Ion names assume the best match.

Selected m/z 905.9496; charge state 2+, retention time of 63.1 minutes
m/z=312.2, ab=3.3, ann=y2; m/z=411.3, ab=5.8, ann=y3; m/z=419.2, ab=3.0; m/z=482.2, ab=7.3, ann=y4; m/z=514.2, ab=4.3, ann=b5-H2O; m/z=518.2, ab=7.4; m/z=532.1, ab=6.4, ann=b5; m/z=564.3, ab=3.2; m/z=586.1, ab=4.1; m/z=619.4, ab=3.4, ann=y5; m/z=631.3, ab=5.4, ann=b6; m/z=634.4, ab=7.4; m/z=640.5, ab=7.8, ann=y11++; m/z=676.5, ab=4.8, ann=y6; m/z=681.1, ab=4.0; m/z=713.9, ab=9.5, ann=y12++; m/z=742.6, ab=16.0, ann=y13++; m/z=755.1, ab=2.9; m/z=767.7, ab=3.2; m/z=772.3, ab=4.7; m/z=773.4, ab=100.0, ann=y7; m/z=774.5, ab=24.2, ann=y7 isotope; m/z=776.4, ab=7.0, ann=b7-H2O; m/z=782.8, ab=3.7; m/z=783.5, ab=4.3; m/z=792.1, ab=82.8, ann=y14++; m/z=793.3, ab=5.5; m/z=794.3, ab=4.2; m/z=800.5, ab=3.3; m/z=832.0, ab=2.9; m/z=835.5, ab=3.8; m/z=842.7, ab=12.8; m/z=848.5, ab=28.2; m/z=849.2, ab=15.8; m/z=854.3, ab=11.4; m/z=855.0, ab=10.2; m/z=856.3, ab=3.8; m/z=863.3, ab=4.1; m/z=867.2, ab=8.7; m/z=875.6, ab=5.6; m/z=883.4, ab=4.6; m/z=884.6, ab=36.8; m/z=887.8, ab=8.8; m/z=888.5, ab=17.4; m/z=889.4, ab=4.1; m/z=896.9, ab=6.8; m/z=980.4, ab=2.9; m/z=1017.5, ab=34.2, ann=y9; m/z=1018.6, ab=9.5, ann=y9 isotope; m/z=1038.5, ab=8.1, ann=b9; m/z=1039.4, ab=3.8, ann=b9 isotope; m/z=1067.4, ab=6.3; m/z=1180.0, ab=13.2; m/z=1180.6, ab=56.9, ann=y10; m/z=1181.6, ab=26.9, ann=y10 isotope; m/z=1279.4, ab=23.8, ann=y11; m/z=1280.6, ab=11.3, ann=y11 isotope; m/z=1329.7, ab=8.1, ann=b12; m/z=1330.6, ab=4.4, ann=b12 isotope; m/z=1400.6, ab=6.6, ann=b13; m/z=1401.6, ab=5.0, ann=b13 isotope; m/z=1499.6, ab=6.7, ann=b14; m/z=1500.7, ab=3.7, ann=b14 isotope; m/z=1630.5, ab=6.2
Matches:
- IDVGFVYDEPGHAVMR[+6.0201]: high, 98%
Mods: a heavy SILAC label on R16; Molecular formula: C75[13C]6H121N21O24S; Error: +1.7 ppm; Share of listed intensity explained: 64%; Cleavages seen: 12 of 15; Neutral mass: 1809.885 Da

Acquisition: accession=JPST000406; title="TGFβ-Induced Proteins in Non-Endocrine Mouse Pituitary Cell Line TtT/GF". Sample source (organism): Mus musculus. Experimental condition: strain: TtT/GF; material: cultured cells; silac mix: vehicle (light) and SB431542 TGFβ receptor I inhibitor (heavy); fraction: fraction 4. Digest: trypsin. Data acquired on LTQ Orbitrap. Low-resolution MS/MS; allow 0.5 m/z on fragment masses.